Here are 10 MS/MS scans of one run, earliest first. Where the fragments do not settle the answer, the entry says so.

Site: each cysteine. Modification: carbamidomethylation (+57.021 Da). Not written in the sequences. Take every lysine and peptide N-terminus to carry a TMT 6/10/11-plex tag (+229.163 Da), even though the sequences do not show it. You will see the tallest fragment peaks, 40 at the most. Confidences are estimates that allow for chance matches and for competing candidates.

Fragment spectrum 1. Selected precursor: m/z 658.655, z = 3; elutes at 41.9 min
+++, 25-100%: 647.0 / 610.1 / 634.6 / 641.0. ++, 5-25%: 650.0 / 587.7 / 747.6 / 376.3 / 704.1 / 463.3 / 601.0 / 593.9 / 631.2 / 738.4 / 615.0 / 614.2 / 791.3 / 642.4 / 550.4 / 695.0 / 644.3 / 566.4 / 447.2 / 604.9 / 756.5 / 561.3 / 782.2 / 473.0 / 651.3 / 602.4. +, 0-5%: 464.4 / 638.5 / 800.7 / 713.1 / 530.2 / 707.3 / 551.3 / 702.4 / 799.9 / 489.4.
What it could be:
1) SSSFGSVS[Phospho]TSSTSSK (less likely)
2) SSSFGSVSTS[Phospho]STSSK (less likely)
3) SSSFGSVST[Phospho]SSTSSK (less likely)
4) SSSFGS[Phospho]VSTSSTSSK (less likely)
Same sequence; the site is what is uncertain.
Protein: Sorting nexin-16 (Snx16, Q8C080)
Peaks accounted for, taking the likeliest candidate: 376.3 [y(1)], 463.3 [y(2)], 464.4 [y(2) 13C], 550.4 [y(3)], 551.3 [y(3) 13C], 610.1 [b(10)-H2O 2+], 707.3 [b(13)-H3PO4 2+], 738.4 [y(5)], 799.9 [b(14) 2+]

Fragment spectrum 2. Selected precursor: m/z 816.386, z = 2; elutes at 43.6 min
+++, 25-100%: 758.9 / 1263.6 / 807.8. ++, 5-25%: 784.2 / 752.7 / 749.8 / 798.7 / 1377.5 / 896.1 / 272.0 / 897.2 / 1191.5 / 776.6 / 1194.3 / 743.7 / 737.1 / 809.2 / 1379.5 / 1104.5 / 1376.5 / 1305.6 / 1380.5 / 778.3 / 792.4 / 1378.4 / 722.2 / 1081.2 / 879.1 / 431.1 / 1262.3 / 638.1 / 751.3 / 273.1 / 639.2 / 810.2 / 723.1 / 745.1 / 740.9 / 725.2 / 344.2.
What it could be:
1) NSGSFSSPSIS[Phospho]PR (highly likely)
2) NSGSFSSPS[Phospho]ISPR (less likely)
Same sequence; the site is what is uncertain.
Calculated monoisotopic mass: 1630.7555 Da
Protein: Microtubule-associated tumor suppressor 1 homolog (Mtus1, Q5HZI1)
Peaks accounted for, taking the likeliest candidate: 272.0 [y(2)], 344.2 [b(1)], 431.1 [b(2)], 638.1 [y(6)-H3PO4], 722.2 [b(5)], 725.2 [y(7)-H3PO4], 809.2 [b(6)], 810.2 [b(6) 13C], 879.1 [b(7)-NH3], 896.1 [b(7)], 1262.3 [b(11)-H3PO4]

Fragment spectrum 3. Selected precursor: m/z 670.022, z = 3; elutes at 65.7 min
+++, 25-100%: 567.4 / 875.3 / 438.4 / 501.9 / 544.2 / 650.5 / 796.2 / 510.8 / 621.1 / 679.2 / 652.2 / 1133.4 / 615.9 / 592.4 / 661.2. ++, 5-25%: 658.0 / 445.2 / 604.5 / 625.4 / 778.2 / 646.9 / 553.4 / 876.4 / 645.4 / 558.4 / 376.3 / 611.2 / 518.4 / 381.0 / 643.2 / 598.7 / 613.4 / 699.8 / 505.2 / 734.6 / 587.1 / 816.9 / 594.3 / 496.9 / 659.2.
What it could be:
1) QHSSGT[Phospho]LLPVSSEK (about even)
2) QHS[Phospho]SGTLLPVSSEK (less likely)
3) QHSS[Phospho]GTLLPVSSEK (less likely)
Same sequence; the site is what is uncertain.
Protein: Exocyst complex component 1 (Exoc1, Q8R3S6)
Peaks accounted for, taking the likeliest candidate: 376.3 [y(1)], 438.4 [y(6) 2+], 505.2 [y(2)], 510.8 [b(7) 2+], 518.4 [b(8)-H3PO4 2+ or y(13)-H3PO4 3+], 558.4 [b(8)-H2O 2+], 567.4 [b(8) 2+], 615.9 [b(9) 2+], 652.2 [b(4)-NH3], 661.2 [y(4)-H2O or y(10)-H2O 2+], 679.2 [y(4)], 699.8 [b(11)-H2O 2+], 778.2 [y(5)], 816.9 [b(13) 2+ or y(13)-H2O 2+], 875.3 [y(6)], 876.4 [y(6) 13C], 1133.4 [b(8)]

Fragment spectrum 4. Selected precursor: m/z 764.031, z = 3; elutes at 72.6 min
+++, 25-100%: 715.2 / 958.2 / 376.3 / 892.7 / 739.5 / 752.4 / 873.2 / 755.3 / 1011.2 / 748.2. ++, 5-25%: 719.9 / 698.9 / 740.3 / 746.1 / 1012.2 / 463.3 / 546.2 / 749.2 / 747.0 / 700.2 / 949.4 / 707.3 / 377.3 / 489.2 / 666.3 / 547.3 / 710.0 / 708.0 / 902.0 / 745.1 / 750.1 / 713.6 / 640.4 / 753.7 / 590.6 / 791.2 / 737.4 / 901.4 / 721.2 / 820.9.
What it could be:
1) S[Phospho]PTDSDVSLDSEDSGLK (about even)
2) SPTDS[Phospho]DVSLDSEDSGLK (less likely)
3) SPT[Phospho]DSDVSLDSEDSGLK (less likely)
Same sequence; the site is what is uncertain.
Peaks accounted for, taking the likeliest candidate: 376.3 [y(1)], 377.3 [y(1) 13C], 489.2 [y(2)], 546.2 [y(3)], 640.4 [y(10) 2+], 707.3 [b(11) 2+], 748.2 [y(5)], 791.2 [y(13) 2+], 873.2 [b(14) 2+], 901.4 [b(15) 2+], 958.2 [b(16) 2+], 1011.2 [b(7)], 1012.2 [b(7) 13C]

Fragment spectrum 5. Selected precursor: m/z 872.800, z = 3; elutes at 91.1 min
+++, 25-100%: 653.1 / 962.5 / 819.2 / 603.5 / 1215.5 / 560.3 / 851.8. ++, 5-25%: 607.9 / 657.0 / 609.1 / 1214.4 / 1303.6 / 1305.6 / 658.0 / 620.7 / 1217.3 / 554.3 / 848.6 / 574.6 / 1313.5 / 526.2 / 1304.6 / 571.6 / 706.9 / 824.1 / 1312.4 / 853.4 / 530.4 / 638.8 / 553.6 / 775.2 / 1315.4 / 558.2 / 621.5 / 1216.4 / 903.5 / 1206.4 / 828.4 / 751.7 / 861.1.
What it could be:
1) KGESVM[Oxidation]VVPTLS[Phospho]EEEAK (more likely than not)
2) KGESVM[Oxidation]VVPT[Phospho]LSEEEAK (less likely)
Same sequence; the site is what is uncertain.
Protein: Peroxiredoxin-6 (Prdx6, O08709)
Peaks accounted for, taking the likeliest candidate: 554.3 [b(6) 2+], 603.5 [b(7) 2+], 607.9 [y(9)-H3PO4 2+], 653.1 [b(8) 2+], 657.0 [y(9) 2+], 903.5 [y(6)-H3PO4], 1215.5 [y(8)], 1216.4 [y(8) 13C]

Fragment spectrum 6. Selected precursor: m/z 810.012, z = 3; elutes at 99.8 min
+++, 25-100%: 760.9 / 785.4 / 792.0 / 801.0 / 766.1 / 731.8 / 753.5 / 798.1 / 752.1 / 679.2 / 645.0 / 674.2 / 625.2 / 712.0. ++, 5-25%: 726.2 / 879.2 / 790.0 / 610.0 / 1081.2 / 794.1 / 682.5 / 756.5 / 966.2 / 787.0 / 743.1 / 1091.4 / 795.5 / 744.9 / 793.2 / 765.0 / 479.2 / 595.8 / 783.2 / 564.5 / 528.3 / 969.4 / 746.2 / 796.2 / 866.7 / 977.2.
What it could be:
1) QHDYS[Phospho]DYEDSSLDFLER (almost certain)
Calculated monoisotopic mass: 2427.0107 Da
Protein: PHD finger protein 20-like protein 1 (Phf20l1, Q8CCJ9)
Peaks accounted for: 479.2 [b(6)-H3PO4 2+], 528.3 [b(6) 2+], 610.0 [b(3)], 625.2 [b(8)-H3PO4 2+], 674.2 [b(8) 2+], 679.2 [y(5)], 682.5 [b(9)-H3PO4 2+], 726.2 [b(10)-H3PO4 2+], 731.8 [b(9) 2+], 744.9 [y(12) 2+], 766.1 [b(10)-H2O 2+], 792.0 [y(6)], 793.2 [y(6) 13C], 879.2 [y(7)], 966.2 [y(8)], 1081.2 [y(9)]

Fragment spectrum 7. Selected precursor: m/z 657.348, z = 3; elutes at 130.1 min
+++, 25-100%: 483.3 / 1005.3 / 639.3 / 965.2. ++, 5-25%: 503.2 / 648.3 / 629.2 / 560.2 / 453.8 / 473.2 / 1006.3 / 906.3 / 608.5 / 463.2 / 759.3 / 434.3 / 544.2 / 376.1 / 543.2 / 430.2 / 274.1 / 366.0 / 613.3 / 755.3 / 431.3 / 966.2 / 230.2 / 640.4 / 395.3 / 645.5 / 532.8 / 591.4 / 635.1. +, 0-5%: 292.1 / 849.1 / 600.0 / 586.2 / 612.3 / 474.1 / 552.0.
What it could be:
1) SEALEFVPIDS[Phospho]PK (almost certain)
Calculated monoisotopic mass: 1969.0215 Da
Protein: Lysine-rich nucleolar protein 1 (Knop1, Q9Z2Q2)
Peaks accounted for: 376.1 [y(1)], 434.3 [y(6)-H3PO4 2+], 453.8 [b(6) 2+], 473.2 [y(2)], 474.1 [y(2) 13C], 483.3 [y(6) 2+], 503.2 [b(7) 2+], 532.8 [y(7) 2+], 552.0 [b(8) 2+], 608.5 [b(9) 2+], 612.3 [b(4)-H2O], 755.3 [y(4)], 759.3 [b(5)], 906.3 [b(6)], 965.2 [y(6)], 966.2 [y(6) 13C], 1005.3 [b(7)], 1006.3 [b(7) 13C]

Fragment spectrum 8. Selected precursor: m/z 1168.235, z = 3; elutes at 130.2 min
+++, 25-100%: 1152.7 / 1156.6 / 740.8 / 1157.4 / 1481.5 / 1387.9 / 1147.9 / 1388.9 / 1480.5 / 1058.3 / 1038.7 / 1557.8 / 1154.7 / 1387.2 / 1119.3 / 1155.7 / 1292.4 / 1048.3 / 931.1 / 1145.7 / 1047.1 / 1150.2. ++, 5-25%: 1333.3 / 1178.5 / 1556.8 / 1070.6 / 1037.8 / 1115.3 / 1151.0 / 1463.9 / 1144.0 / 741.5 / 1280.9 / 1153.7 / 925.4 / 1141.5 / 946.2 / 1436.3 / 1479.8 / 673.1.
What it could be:
1) SPGAFDMSGVGGSLAESVGSPPPAATPTPT[Phospho]PPTR (less likely)
2) SPGAFDMSGVGGSLAESVGSPPPAATPT[Phospho]PTPPTR (less likely)
3) SPGAFDMSGVGGSLAESVGSPPPAATPTPTPPT[Phospho]R (less likely)
Same sequence; the site is what is uncertain.
Peaks accounted for, taking the likeliest candidate: 740.8 [y(14) 2+], 946.2 [y(8)], 1047.1 [y(9)], 1178.5 [b(10)], 1292.4 [b(12)], 1480.5 [y(14)], 1481.5 [y(30) 2+], 1556.8 [b(31)-H2O 2+]

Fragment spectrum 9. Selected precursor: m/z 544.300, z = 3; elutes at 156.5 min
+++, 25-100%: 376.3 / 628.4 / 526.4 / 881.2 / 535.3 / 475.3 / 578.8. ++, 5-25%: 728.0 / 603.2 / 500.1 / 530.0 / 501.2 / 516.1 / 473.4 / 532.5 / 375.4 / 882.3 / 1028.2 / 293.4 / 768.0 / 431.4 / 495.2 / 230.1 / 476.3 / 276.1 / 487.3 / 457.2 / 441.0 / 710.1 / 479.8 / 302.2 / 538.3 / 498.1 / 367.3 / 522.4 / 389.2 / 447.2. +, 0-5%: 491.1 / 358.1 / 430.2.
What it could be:
1) S[Phospho]LEELFQVK (almost certain)
Calculated monoisotopic mass: 1629.8785 Da
Protein: Cingulin-like protein 1 (Cgnl1, Q6AW69)
Peaks accounted for: 302.2 [y(3) 2+], 358.1 [y(1)-H2O], 375.4 [y(4) 2+ or b(4)-H2O 2+], 376.3 [y(1)], 441.0 [b(5) 2+], 457.2 [y(2)-H2O], 475.3 [y(2)], 476.3 [y(2) 13C], 530.0 [b(7)-H3PO4 2+], 538.3 [p-H2O 3+], 578.8 [b(7) 2+], 603.2 [y(3)], 628.4 [b(8) 2+], 768.0 [b(4)], 881.2 [b(5)], 882.3 [b(5) 13C], 1028.2 [b(6)]

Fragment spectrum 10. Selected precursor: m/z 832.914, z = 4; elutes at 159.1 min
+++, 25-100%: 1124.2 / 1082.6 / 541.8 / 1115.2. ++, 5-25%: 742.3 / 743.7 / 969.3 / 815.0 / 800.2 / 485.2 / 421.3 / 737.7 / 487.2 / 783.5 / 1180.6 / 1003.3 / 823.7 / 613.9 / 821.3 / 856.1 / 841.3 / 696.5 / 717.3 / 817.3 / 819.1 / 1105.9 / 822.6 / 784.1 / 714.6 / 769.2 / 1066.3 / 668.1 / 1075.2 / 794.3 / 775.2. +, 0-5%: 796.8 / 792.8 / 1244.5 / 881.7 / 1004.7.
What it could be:
1) VALGDGVQLPPGDYSTTPGGTLFSTT[Phospho]PGGTR (more likely than not)
2) VALGDGVQLPPGDYSTTPGGTLFST[Phospho]TPGGTR (less likely)
Same sequence; the site is what is uncertain.
Peaks accounted for, taking the likeliest candidate: 421.3 [b(7) 2+], 485.2 [a(3) or b(8) 2+], 487.2 [y(5)], 541.8 [b(9) 2+], 668.1 [y(6)], 742.3 [b(6)], 769.2 [y(7)], 841.3 [b(7)], 856.1 [y(8)], 969.3 [b(8)], 1003.3 [y(9)], 1066.3 [y(21)-H2O 2+], 1082.6 [b(9)], 1115.2 [y(22)-H2O 2+], 1124.2 [y(22) 2+], 1180.6 [y(23) 2+], 1244.5 [y(24) 2+]

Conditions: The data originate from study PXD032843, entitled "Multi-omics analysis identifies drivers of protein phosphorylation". Material from Mus musculus was analysed. Digested with trypsin. MS2 fragmentation method: CID. MS2 resolution: low (0.5 m/z tolerance).